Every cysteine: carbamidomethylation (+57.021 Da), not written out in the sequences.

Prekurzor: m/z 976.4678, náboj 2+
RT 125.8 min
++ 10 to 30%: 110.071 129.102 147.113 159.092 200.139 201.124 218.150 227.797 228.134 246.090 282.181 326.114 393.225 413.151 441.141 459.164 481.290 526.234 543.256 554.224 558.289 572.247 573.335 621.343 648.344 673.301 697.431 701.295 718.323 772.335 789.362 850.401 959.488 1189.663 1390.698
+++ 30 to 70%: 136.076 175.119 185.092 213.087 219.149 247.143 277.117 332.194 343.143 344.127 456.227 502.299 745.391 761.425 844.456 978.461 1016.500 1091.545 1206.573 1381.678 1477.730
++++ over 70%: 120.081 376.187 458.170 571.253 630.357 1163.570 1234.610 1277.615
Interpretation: DPMNLFAFGDVDGAGINAK
How sure: very strong
Modified residues: none
Monoisotopic mass: 1950.9146 Da
Intensity explained: 61%
Bonds covered: 16 of 18
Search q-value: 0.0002
Organism: Mus musculus
Assignments: [(458.170, "b4"), (630.357, "y7"), (120.081, "Imm-F"), (571.253, "b5"), (1234.610, "y13"), (1163.570, "y12"), (1016.500, "y11"), (1381.678, "y14"), (1477.730, "y15-NH3"), (502.299, "y5"), (456.227, "internal PMNL"), (332.194, "y3"), (343.143, "internal PMN"), (844.456, "y9"), (344.127, "b3"), (745.391, "y8"), (213.087, "b2"), (185.092, "a2"), (129.102, "y1-H2O"), (718.323, "b6"), (441.141, "b4-NH3"), (228.134, "internal NL"), (554.224, "b5-NH3"), (147.113, "y1"), (789.362, "b7"), (326.114, "b3-H2O"), (543.256, "a5"), (201.124, "y2-NH3"), (772.335, "b7-NH3"), (959.488, "y10"), (200.139, "y2-H2O"), (701.295, "b6-NH3"), (246.090, "internal MN"), (573.335, "y6"), (218.150, "y2")]
Probably co-isolated: VFEVSLADLQNDEVAFR (2+, m/z 976.49): y1 175.119, b2 247.143, b3 376.187, y3 393.225, y7 850.401, y8 978.461, y9 1091.545, y10 1206.573, y11 1277.615, y12 1390.698

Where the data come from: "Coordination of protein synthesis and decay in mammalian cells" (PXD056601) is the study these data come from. organism=Mus musculus. Peptides were produced with trypsin as the protease. Run on Orbitrap Exploris 480, fragmented with HCD.